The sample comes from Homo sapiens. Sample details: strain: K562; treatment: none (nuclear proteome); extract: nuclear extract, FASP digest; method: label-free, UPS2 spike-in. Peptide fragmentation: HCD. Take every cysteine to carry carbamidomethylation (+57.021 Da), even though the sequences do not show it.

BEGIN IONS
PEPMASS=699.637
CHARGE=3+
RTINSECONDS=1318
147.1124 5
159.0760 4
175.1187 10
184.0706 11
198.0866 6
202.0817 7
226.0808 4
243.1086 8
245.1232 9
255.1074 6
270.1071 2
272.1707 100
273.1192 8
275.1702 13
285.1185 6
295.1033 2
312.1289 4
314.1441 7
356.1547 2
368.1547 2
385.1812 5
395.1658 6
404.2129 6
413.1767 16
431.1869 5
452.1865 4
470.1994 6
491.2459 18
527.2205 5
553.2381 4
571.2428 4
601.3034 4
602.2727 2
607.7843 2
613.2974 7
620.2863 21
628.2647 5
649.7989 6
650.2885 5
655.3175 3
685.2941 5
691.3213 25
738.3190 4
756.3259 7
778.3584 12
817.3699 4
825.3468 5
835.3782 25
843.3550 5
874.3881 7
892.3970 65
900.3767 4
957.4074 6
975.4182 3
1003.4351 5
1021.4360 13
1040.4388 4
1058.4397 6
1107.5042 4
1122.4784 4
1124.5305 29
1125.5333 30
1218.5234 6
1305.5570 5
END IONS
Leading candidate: GSGAGTGGGTASGGTEGGSAESEGAK
Match probability: 0.99
Explained intensity: 57% | Protein match: Heterogeneous nuclear ribonucleoprotein D0 (HNRNPD, Q14103) | Position in protein: 42-67 | Species: Homo sapiens | Observed mass: 2095.889 Da | Order taken from the database: G1-G3, G5-T6, G7-G14, G24-A25
Peak identities:
147.1124 y1 +K
275.1702 y3 +GA
404.2129 y4 +E
491.2459 y5 +S
620.2863 y6 +E
691.3213 y7 +A
778.3584 y8 +S
835.3782 y9 +G
892.3970 y10 +G
1021.4360 y11 +E
1122.4784 y12 +T
202.0817 b3 +GSG
273.1192 b4 +A
431.1869 b6 +GT
975.4182 b14
602.2727 y6-18
817.3699 y9-18
874.3881 y10-18
1003.4351 y11-18
553.2381 y12-17^2+
1218.5234 y14-18
1305.5570 y15-18
825.3468 y20-17^2+
184.0706 b3-18
255.1074 b4-18
312.1289 b5-18
413.1767 b6-18
470.1994 b7-18
527.2205 b8-18
685.2941 b10-18
756.3259 b11-18
843.3550 b12-18
900.3767 b13-18
957.4074 b14-18
1058.4397 b15-18
245.1232 a4
159.0760 internal GT